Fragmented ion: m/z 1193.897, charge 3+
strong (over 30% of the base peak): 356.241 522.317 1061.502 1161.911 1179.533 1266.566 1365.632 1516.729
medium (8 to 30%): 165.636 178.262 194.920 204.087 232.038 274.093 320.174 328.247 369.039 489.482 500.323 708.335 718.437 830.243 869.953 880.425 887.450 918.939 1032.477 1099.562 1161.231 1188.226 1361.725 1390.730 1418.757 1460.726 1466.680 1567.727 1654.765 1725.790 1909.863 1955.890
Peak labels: no assignments
Shortlist: unknown
Neutral mass: 3578.669 Da

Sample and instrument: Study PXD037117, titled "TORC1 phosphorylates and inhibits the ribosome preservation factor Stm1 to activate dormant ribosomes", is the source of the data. The study's record names Saccharomyces cerevisiae and Homo sapiens. Conditions of this sample: extract: phosphopeptides (Fe(III)-IMAC enrichment). These spectra were measured on Orbitrap Fusion Lumos.